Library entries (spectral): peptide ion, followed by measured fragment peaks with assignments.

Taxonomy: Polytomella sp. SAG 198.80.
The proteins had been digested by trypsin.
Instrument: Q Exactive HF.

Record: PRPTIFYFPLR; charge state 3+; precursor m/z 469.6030
(104.053 : 2)
(120.081 : 27) imm F
(129.102 : 3)
(130.086 : 2)
(136.076 : 19) imm Y
(144.081 : 2)
(147.113 : 3)
(159.091 : 3)
(169.060 : 2)
(175.119 : 20) y1
(182.060 : 1)
(183.149 : 4) internal-PL-CO
(187.071 : 2)
(193.131 : 4) y3 2+
(197.128 : 2)
(201.123 : 2)
(211.144 : 4) internal-PL
(216.099 : 1)
(217.135 : 2)
(224.103 : 1)
(228.135 : 1)
(249.159 : 2)
(254.161 : 9) b2
(258.145 : 2)
(260.197 : 3)
(269.180 : 3)
(272.175 : 3)
(276.155 : 1)
(283.144 : 11) internal-FY-CO
(288.202 : 5) y2
(300.101 : 3)
(301.187 : 3)
(305.161 : 7)
(311.140 : 3) internal-FY
(322.187 : 25)
(339.176 : 2)
(357.176 : 2)
(368.229 : 18) y3-NH3
(385.255 : 59) y3
(408.235 : 4)
(420.232 : 2)
(424.261 : 3)
(434.250 : 12) b4-H2O
(452.262 : 30) b4
(493.322 : 6)
(508.266 : 99)
(515.296 : 7) y4-NH3
(521.321 : 13)
(532.324 : 78) y4
(537.350 : 55) a5
(548.226 : 3)
(565.345 : 59) b5
(599.257 : 6)
(621.349 : 62)
(629.835 : 4)
(684.411 : 49)
(695.386 : 100) y5
(712.412 : 84) b6
(741.401 : 10)
(796.408 : 12)
(809.411 : 13)
(842.450 : 44) y6
(847.474 : 36)
(875.478 : 50) b7
Probability: 0.99

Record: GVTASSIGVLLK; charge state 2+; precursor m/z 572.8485
(120.081 : 4)
(129.102 : 15) a2
(136.075 : 27)
(145.097 : 5)
(147.112 : 5) y1
(157.097 : 6) b2
(159.112 : 3)
(173.092 : 4)
(175.118 : 4)
(201.123 : 4)
(235.143 : 14)
(240.133 : 10) b3-H2O
(258.144 : 8) b3
(260.196 : 6) y2
(270.180 : 6) internal-IGV
(283.176 : 3)
(286.139 : 5)
(311.171 : 5) b4-H2O
(339.201 : 4)
(357.212 : 5) internal-SIGV
(373.279 : 15) y3
(412.669 : 3)
(426.233 : 3)
(444.244 : 5)
(452.285 : 3)
(471.293 : 9)
(483.703 : 13)
(497.280 : 5)
(518.211 : 13)
(529.369 : 26) y5
(530.698 : 4)
(532.208 : 32)
(539.715 : 6)
(541.217 : 35)
(552.227 : 9)
(557.325 : 4)
(574.753 : 29)
(585.338 : 4)
(588.222 : 27)
(595.215 : 8)
(596.731 : 18)
(597.756 : 75)
(608.253 : 8)
(616.328 : 4) b7
(630.266 : 9)
(642.453 : 15) y6
(646.260 : 12)
(648.259 : 7)
(653.285 : 47)
(659.361 : 20)
(661.803 : 62)
(688.811 : 12)
(708.809 : 9)
(711.811 : 25)
(717.323 : 30)
(726.326 : 11)
(729.483 : 25) y7
(758.431 : 18)
(767.345 : 9)
(775.859 : 19)
(816.515 : 100) y8
(887.552 : 42) y9
(988.600 : 39) y10
(1029.543 : 16)
Probability: 0.99

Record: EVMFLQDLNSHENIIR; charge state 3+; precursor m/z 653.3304
(104.053 : 4) imm M
(110.071 : 3) imm H
(120.081 : 21) imm F
(129.102 : 10)
(136.075 : 19)
(147.112 : 7)
(159.086 : 5)
(175.118 : 14) y1
(201.123 : 22) a2
(215.139 : 7)
(219.149 : 10)
(229.117 : 11) b2
(247.143 : 5)
(251.121 : 5) internal-MF-CO
(260.196 : 5)
(261.157 : 4) internal-FL
(279.115 : 4) internal-MF
(284.196 : 4)
(286.138 : 4)
(288.202 : 5) y2
(303.910 : 6)
(315.168 : 3)
(334.141 : 4)
(342.146 : 10) b3-H2O
(357.177 : 9) internal-LQD
(358.218 : 3)
(362.173 : 4)
(391.213 : 7) y6 2+
(423.226 : 4)
(431.197 : 3)
(452.224 : 4) internal-LNSH
(483.318 : 4)
(491.752 : 9) y8 2+
(508.245 : 10)
(515.329 : 14) y4
(538.250 : 8)
(540.278 : 5)
(548.300 : 12) y9 2+
(605.818 : 18) y10 2+
(623.280 : 11)
(629.323 : 45)
(638.312 : 20)
(644.365 : 28) y5
(660.828 : 71) y11-H2O 2+
(670.339 : 12)
(676.347 : 37)
(688.321 : 9)
(708.322 : 20)
(728.390 : 32)
(736.368 : 14)
(781.429 : 37) y6
(800.412 : 20)
(807.397 : 16)
(854.401 : 14)
(868.454 : 59) y7
(875.460 : 21)
(883.425 : 94) b15-H2O 2+
(944.481 : 100)
(982.499 : 86) y8
(996.509 : 20)
(1059.500 : 93)
(1095.587 : 53) y9
(1210.603 : 78) y10
(1338.653 : 68) y11
Probability: 0.99

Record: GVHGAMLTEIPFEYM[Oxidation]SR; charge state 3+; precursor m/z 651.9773
(120.081 : 7) imm F
(129.102 : 5) a2
(136.075 : 5) imm Y
(175.118 : 5) y1
(187.144 : 25)
(215.138 : 4)
(261.157 : 4)
(265.118 : 4)
(274.187 : 9)
(284.161 : 6)
(292.129 : 4)
(342.127 : 7)
(375.200 : 5)
(389.213 : 4)
(422.214 : 4) b5
(449.223 : 4)
(473.208 : 10) y7 2+
(489.198 : 4)
(508.252 : 6) y4-CH4SO
(525.249 : 7)
(537.288 : 54)
(553.255 : 13) b6
(572.249 : 5) y4
(592.274 : 4)
(596.285 : 8)
(617.290 : 8)
(620.262 : 4)
(631.335 : 4)
(635.288 : 10)
(637.294 : 14) y5-CH4SO
(666.335 : 19) b7
(686.356 : 6)
(694.857 : 44)
(701.291 : 15) y5
(711.339 : 4)
(716.389 : 7)
(731.338 : 4)
(738.360 : 9)
(742.362 : 5)
(749.373 : 10) b8-H2O
(755.400 : 5)
(759.385 : 6)
(768.383 : 16)
(772.425 : 17)
(776.309 : 5)
(784.360 : 17) y6-CH4SO
(787.433 : 5)
(848.357 : 25) y6
(867.400 : 11)
(878.412 : 25) b9-H2O
(881.412 : 100) y7-CH4SO
(887.447 : 15)
(896.426 : 25) b9
(900.516 : 26)
(903.390 : 11)
(945.410 : 53) y7
(984.509 : 17)
(996.445 : 20)
(1008.472 : 20)
(1013.569 : 18)
(1047.592 : 17)
(1124.535 : 13)
(1162.608 : 20)
(1388.711 : 61)
Probability: 0.99